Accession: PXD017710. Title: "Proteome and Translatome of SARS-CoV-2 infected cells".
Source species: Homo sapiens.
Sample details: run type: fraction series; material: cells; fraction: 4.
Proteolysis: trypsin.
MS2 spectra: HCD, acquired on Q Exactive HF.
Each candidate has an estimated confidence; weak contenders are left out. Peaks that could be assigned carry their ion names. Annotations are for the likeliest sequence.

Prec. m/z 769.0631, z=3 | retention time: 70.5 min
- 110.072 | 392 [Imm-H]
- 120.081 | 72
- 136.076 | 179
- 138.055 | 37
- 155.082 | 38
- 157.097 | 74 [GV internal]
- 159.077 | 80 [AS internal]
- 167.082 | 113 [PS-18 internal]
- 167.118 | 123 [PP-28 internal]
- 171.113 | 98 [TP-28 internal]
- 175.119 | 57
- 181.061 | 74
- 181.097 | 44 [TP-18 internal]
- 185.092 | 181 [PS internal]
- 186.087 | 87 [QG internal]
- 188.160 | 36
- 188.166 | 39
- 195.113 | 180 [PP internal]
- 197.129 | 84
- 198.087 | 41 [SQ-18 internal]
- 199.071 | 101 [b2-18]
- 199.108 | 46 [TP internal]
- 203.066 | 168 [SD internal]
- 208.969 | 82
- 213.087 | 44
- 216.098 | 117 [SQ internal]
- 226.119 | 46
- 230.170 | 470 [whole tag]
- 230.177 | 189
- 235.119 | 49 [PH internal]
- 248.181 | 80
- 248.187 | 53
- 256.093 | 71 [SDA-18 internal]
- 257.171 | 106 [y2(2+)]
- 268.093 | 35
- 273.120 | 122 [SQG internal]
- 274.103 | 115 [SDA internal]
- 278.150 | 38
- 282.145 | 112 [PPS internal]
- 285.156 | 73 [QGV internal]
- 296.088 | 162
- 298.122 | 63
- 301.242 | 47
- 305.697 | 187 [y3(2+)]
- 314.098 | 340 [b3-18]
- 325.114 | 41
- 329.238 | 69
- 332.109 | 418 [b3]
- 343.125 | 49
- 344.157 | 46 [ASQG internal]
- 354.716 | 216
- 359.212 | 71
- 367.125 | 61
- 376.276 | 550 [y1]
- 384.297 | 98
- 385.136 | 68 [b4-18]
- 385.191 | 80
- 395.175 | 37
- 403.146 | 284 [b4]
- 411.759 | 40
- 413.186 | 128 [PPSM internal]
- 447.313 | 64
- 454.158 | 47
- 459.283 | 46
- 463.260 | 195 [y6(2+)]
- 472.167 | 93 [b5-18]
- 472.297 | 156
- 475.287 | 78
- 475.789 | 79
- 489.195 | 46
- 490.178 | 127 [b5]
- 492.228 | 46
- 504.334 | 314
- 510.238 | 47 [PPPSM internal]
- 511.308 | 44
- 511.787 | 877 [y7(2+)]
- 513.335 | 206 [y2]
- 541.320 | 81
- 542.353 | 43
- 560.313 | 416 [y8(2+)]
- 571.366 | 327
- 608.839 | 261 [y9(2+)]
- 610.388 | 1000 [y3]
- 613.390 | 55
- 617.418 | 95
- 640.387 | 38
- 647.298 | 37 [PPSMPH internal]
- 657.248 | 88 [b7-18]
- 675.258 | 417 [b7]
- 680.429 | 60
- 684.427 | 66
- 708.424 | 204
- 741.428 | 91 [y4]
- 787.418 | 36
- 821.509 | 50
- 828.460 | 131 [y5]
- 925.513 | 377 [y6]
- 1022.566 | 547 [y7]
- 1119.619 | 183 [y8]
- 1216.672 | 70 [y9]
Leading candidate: (ac)-SSDASQGVITTPPPPSMPHK(tmt), 0.99
Mass error: +2.2 ppm
Intensity explained: 71%
Backbone bonds with an ion: 13 of 19
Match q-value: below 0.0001
From protein: Gamma-adducin (ADD3, Q9UEY8)
Species: Homo sapiens
Precursor neutral mass: 2304.167 Da
Residues the ladder does not order: S1-D3, Q6-G7, V8-T11